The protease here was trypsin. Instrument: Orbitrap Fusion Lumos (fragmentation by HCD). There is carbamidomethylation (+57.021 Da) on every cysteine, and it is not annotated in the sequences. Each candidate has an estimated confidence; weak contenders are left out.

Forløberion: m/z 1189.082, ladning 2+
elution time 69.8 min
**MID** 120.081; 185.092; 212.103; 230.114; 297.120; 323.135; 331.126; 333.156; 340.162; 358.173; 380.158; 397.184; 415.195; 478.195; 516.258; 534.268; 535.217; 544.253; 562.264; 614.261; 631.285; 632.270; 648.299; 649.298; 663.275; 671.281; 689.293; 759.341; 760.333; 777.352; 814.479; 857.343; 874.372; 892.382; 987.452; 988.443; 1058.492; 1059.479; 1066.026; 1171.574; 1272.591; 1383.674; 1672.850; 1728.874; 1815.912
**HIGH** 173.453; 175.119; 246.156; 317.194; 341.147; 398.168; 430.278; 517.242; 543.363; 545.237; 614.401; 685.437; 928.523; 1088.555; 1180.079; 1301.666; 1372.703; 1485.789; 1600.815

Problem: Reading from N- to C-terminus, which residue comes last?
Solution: Arginine [R].

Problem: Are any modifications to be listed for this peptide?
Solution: None to report.

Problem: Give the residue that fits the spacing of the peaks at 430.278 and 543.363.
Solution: Gap of 113.085 observed, consistent with residue mass 113.084 for leucine or isoleucine (L/I).

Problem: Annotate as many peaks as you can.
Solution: 175.119 y1 +R; 246.156 y2 +A; 317.194 y3 +A; 430.278 y4 +I; 543.363 y5 +L; 614.401 y6 +A; 685.437 y7 +A; 814.479 y8 +E; 928.523 y9 +N; 1088.555 y10 +C; 1301.666 y12 +NV; 1372.703 y13 +A; 1485.789 y14 +I; 1600.815 y15 +D; 1728.874 y17 +GA; 1815.912 y18 +S; 230.114 b2 +QT; 358.173 b3 +Q; 415.195 b4 +G; 562.264 b5 +F; 649.298 b6 +S; 777.352 b8 +GA; 892.382 b9 +D; 1066.026 y21-NH3 2+; 212.103 b2-H2O; 340.162 b3-H2O; 341.147 b3-NH3; 397.184 b4-H2O; 398.168 b4-NH3; 544.253 b5-H2O; 545.237 b5-NH3; 631.285 b6-H2O; 632.270 b6-NH3; 689.293 b7-NH3; 759.341 b8-H2O; 760.333 b8-NH3; 874.372 b9-H2O; 987.452 b10-H2O; 988.443 b10-NH3; 1058.492 b11-H2O; 1059.479 b11-NH3; 1272.591 b13-NH3; 534.268 a5; 1180.079 precursor-H2O 2+; 331.126 int(SGAD); 333.156 int(QGF); 120.081 Imm-F

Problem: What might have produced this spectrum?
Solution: QTQGFSGADIANVCNEAALIAAR, secure

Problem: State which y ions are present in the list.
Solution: y1, y2, y3, y4, y5, y6, y7, y8, y9, y10, y12, y13, y14, y15, y17 and y18.

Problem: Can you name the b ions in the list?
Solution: b2, b3, b4, b5, b6, b8 and b9.

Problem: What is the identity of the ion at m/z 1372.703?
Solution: mz=1372.703; ion=y13; description=the last 13 residues (ANVCNEAALIAAR), charge 1+

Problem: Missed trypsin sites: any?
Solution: Zero missed sites.